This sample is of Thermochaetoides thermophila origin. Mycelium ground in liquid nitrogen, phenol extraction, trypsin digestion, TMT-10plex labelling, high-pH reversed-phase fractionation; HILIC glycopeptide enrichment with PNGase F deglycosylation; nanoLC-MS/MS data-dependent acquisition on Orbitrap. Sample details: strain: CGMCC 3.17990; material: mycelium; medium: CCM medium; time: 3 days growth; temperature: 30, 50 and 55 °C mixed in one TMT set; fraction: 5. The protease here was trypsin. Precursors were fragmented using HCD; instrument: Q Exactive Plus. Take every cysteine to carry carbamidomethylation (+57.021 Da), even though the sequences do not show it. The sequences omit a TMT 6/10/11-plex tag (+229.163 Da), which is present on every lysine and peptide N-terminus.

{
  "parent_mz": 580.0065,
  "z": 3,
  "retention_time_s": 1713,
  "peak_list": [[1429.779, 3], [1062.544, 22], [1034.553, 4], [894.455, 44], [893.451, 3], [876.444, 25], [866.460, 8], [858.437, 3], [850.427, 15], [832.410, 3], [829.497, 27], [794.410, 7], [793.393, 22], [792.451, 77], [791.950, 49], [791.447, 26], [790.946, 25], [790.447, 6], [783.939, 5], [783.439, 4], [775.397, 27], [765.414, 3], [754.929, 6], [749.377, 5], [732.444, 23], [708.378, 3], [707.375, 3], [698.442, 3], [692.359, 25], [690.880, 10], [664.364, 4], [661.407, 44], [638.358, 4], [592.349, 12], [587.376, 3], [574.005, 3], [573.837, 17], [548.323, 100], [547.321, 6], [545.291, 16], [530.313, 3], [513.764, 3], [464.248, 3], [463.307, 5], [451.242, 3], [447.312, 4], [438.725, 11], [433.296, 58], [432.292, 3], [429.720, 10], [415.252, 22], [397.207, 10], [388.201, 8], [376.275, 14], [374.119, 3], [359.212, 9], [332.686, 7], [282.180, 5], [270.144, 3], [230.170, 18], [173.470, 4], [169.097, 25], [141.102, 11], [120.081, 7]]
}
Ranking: not identified
Neutral mass: 1736.998 Da